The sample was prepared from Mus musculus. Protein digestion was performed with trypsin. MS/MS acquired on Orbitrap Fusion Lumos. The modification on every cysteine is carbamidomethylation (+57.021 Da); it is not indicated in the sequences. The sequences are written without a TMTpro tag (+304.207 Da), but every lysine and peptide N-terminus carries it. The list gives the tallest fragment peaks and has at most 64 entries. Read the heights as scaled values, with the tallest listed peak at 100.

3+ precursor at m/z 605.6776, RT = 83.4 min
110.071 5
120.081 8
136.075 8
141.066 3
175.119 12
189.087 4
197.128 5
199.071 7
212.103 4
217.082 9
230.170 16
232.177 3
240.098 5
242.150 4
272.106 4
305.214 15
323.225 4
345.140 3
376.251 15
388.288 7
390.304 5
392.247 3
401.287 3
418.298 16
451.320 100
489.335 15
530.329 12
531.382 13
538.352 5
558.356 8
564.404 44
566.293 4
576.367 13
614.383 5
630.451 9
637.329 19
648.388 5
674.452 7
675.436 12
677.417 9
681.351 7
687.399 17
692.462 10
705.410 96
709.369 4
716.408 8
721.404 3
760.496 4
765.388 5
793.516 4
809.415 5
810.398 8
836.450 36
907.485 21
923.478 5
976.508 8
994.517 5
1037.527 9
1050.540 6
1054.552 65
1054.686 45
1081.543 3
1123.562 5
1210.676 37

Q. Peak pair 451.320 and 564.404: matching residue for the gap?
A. A gap of 113.084 fits leucine or isoleucine (L/I), residue mass 113.084.

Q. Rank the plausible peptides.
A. ALSEMASEQLK (near certain, 99%)

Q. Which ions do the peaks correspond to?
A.
mz,ion
189.087,SE-CO internal
199.071,SE-H2O internal
217.082,SE internal
242.150,QL internal
305.214,whole tag
345.140,SEQ internal
376.251,b1
451.320,y1
489.335,b2
558.356,b3-H2O
564.404,y2
576.367,b3
674.452,y3-H2O
675.436,y3-NH3
677.417,a4
687.399,b4-H2O
692.462,y3
705.410,b4
836.450,b5
907.485,b6
976.508,b7-H2O
994.517,b7
1123.562,b8

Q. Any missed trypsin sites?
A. None were missed.